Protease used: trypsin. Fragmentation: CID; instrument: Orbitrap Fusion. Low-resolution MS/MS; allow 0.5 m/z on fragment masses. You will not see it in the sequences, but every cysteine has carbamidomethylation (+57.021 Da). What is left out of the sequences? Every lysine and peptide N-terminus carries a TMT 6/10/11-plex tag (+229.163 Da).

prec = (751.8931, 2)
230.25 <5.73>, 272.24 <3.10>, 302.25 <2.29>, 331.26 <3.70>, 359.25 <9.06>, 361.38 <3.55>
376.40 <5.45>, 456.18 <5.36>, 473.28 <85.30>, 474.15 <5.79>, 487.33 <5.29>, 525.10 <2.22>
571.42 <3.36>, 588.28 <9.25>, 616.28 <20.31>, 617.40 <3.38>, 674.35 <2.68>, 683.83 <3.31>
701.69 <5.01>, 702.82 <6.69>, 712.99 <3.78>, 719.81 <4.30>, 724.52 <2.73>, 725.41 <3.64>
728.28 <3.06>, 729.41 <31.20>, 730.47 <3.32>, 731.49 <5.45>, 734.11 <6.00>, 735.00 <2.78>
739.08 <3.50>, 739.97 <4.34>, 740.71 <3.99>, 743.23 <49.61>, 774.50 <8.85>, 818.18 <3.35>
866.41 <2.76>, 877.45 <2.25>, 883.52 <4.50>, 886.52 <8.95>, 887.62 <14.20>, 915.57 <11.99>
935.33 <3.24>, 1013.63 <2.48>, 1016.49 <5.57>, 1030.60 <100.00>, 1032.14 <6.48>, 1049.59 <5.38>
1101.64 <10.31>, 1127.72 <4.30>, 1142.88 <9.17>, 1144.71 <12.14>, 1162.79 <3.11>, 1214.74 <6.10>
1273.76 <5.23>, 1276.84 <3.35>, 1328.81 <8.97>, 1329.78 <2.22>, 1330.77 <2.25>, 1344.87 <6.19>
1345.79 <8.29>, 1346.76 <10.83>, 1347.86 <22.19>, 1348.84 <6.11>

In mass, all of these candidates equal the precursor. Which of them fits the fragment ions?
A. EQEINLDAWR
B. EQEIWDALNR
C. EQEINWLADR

Candidate B: EQEIWDALNR. The number of matched b and y ions is 11 for A, 15 for B and 12 for C.

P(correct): 0.99
Matched peaks:
ion	m/z
y2-NH3	272.24
a1	331.26
b1	359.25
y4	473.28
y4 iso1	474.15
b2	487.33
y5-NH3	571.42
y5 or a3	588.28
b3	616.28
b3 iso1	617.40
b4	729.41
b4 iso1	730.47
parent-H2O^2	743.23
y6	774.50
y7	887.62
b5	915.57
b6-NH3	1013.63
y8	1016.49
b6	1030.60
b7	1101.64
y9-NH3	1127.72
y9	1144.71
b8	1214.74
b9	1328.81
b9 iso1	1329.78